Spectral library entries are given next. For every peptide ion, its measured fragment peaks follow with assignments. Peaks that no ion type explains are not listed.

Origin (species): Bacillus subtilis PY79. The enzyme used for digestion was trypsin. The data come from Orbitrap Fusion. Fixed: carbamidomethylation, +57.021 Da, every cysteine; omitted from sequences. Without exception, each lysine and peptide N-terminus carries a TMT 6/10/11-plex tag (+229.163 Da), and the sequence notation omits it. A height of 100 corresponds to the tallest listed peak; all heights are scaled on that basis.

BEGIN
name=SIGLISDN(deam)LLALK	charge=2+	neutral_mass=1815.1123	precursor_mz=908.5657
mass,RelativeIntensity [%],annotation
230.170,100,whole tag
289.208,11,a(1)
317.203,34,b(1)
376.277,61,y(1)
402.292,11,a(2)
430.288,16,b(2)
487.309,36,b(3)
489.361,32,y(2)
560.398,27,y(3)
572.399,16,a(4)
600.394,34,b(4)
673.483,8,y(4)
713.479,18,b(5)
786.568,10,y(5)
901.596,8,y(6)
915.537,12,b(7)
1030.565,39,b(8)
1103.651,9,y(8)
1143.648,12,b(9)
1256.735,10,b(10)
END
Match probability: 0.99

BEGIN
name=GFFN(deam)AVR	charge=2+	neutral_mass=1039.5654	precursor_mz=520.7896
mass,RelativeIntensity [%],annotation
120.081,25,Imm-F
175.119,38,y(1)
230.170,93,whole tag
345.225,52,y(3)
434.261,15,b(2)
460.253,13,y(4)
581.330,17,b(3)
696.358,75,b(4)
767.395,44,b(5)
1040.575,100,precursor
END
Match probability: 0.99